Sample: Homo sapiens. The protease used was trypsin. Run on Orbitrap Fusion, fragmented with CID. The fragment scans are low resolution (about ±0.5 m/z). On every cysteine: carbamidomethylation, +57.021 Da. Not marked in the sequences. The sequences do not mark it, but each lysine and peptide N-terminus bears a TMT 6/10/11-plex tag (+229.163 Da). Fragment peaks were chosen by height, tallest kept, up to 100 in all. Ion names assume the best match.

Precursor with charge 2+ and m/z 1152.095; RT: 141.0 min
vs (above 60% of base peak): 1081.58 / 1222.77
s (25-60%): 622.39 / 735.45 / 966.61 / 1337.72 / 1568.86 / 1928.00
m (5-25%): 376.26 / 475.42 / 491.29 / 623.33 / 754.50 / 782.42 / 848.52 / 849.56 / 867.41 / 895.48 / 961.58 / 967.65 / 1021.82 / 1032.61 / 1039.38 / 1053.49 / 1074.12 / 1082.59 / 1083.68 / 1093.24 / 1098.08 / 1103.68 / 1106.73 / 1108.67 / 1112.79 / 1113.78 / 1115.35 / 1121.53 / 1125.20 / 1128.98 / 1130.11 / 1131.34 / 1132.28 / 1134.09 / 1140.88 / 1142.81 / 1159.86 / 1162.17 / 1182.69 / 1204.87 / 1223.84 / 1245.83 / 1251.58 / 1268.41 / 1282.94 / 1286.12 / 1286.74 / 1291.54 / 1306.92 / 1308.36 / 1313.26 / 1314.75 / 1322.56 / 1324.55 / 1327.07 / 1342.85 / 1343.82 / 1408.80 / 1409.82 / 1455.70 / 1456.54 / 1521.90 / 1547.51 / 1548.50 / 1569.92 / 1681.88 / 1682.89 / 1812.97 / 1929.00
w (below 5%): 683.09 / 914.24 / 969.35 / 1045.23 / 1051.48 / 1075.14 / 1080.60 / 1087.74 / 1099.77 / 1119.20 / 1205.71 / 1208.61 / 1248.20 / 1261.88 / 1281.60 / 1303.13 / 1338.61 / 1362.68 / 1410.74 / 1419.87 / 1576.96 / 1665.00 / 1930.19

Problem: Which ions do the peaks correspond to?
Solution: y1 at 376.26, y2 at 491.29, y4 at 735.45, y5 at 848.52, y6 at 961.58, y7 at 1121.53, y8 at 1222.77, y9 at 1337.72, y10 at 1408.80, y11 at 1521.90, b3 at 475.42, b5 at 782.42, b6 at 895.48, b7 at 966.61, b8 at 1081.58, b9 at 1182.69, b11 at 1455.70, b12 at 1568.86, b14 at 1812.97, b15 at 1928.00, y7-H2O at 1103.68, b10-H2O at 1324.55, a5 at 754.50, a6 at 867.41, y3 or b4 at 622.39, y12 or b13 at 1681.88, y5 iso1 at 849.56, b7 iso1 at 967.65, b8 iso1 at 1082.59, y8 iso1 at 1223.84, y9 iso1 at 1338.61, y10 iso1 at 1409.82, b11 iso1 at 1456.54, b12 iso1 at 1569.92, b15 iso1 at 1929.00

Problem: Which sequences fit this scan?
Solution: {"SGTFCLADTCLLLMDK": "99%"}

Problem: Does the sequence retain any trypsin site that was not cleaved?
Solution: Zero missed sites.

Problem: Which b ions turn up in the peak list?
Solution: b3, b5, b6, b7, b8, b9, b11, b12, b14 and b15.